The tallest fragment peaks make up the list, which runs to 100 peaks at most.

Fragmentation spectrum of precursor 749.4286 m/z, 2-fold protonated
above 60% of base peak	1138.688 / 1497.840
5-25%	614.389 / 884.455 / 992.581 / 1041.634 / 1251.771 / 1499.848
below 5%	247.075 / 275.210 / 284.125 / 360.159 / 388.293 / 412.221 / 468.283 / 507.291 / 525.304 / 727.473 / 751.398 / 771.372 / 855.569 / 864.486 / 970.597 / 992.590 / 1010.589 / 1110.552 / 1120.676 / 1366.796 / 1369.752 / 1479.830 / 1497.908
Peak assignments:
275.210  y2
388.293  y3
614.389  y5
727.473  y6
855.569  y7
970.597  y8
1041.634  y9
1138.688  y10
1251.771  y11
1366.796  y12
247.075  b2
360.159  b3
771.372  b7
884.455  b8
1110.552  b10
1120.676  y10-H2O
1497.840  prec
284.125  internal PAD
412.221  internal PADK
468.283  internal KIPE
525.304  internal PADKI
Sequence: MDIPADKIPELKK, 99%
Modified residues: none; Molecular formula: C67H116N16O20S; Error: +10.3 ppm; Share of listed intensity explained: 87%; Cleavages seen: 10 of 12; Stretches of unproven order: P9-E10

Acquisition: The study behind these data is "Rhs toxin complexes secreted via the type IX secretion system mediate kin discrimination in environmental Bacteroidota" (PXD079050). The sample material stems from Chryseobacterium nematophagum. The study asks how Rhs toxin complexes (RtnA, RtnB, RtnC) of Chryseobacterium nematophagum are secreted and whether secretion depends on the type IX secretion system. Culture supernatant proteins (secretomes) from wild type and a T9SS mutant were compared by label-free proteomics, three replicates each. Recorded for this sample: material: culture supernatant (secreted proteins); time: overnight culture; extract: TCA precipitation. The digesting enzyme was trypsin. Measurements were performed with timsTOF HT as the instrument.